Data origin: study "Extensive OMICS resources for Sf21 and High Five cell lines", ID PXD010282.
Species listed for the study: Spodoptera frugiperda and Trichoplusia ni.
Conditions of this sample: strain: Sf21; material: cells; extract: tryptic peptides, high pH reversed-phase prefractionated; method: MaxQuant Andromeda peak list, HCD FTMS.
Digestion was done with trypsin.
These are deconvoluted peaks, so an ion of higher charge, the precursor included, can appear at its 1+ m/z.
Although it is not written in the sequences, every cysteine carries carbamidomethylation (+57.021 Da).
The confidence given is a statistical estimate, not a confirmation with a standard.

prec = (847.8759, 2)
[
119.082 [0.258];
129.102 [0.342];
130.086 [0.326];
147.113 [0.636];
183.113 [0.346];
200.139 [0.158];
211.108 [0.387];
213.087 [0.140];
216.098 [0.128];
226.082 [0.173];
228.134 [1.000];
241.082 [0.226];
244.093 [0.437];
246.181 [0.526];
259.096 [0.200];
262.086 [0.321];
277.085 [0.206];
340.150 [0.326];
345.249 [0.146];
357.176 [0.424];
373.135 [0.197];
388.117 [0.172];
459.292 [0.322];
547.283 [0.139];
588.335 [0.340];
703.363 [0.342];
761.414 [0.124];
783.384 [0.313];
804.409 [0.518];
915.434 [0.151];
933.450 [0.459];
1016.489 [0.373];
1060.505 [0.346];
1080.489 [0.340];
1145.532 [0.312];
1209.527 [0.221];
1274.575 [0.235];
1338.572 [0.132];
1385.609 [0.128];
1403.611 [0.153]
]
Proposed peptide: LNEEEM[Oxidation]ETDENVVK, probability 99%
Molecular formula: C68H111N17O31S
Theoretical neutral mass: 1693.7353 Da
Precursor mass error: +1.2 ppm
Explained intensity: 77%
Bonds covered: 12 of 13
Protein's organism: Spodoptera frugiperda
Measured neutral mass: 1693.737 Da
Residues whose order the peaks leave open: L1-N2
Peak annotations: 228.134 b2; 147.113 y1; 246.181 y2; 804.409 y7; 933.450 y8; 244.093 int. NE; 357.176 b3; 211.108 b2-NH3; 1016.489 y9-CH4SO; 129.102 y1-H2O; 703.363 y6; 588.335 y5; 1080.489 y9; 340.150 b3-NH3; 130.086 y1-NH3; 459.292 y4; 1145.532 y10-CH4SO; 1274.575 y11-CH4SO; 1209.527 y10; 277.085 int. EM[Oxidation]; 373.135 int. NEE; 226.082 int. NE-H2O; 200.139 a2; 1403.611 y12-CH4SO; 915.434 y8-H2O; 345.249 y3; 1338.572 y11; 216.098 int. NE-CO